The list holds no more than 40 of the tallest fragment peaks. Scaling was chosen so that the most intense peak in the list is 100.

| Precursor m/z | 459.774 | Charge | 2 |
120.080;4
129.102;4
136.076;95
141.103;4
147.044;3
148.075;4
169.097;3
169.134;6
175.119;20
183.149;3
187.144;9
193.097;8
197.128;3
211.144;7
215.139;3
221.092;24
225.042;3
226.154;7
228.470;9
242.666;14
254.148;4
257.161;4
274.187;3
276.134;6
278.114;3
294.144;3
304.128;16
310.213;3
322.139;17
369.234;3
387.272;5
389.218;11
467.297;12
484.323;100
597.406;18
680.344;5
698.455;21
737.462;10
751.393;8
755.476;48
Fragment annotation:
* 175.119 = y1 +R
* 274.187 = y2 +V
* 387.272 = y3 +L
* 484.323 = y4 +P
* 242.666 = y4++
* 597.406 = y5 +L
* 698.455 = y6 +T
* 755.476 = y7 +G
* 221.092 = b2 +YG
* 322.139 = b3 +T
* 257.161 = y2-NH3
* 467.297 = y4-NH3
* 737.462 = y7-H2O
* 369.234 = y7-H2O++
* 304.128 = b3-H2O
* 193.097 = a2
* 294.144 = a3
* 183.149 = internal-LP-CO
* 187.144 = internal-TL-CO
* 197.128 = internal-TL-H2O
* 211.144 = internal-LP
* 215.139 = internal-TL
* 310.213 = internal-PLV
* 136.076 = imm(Y)
Match: YGTLPLVR (70%)
Neutral mass: 917.533 Da

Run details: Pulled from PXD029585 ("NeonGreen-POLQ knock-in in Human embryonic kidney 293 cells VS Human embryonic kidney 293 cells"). The sample was prepared from Homo sapiens. Sample conditions: strain: HEK-293T; material: nuclear extract; extract: mNeonGreen-Trap immunoprecipitation. Proteins were digested with trypsin. Run on Orbitrap Exploris 480, fragmented with HCD.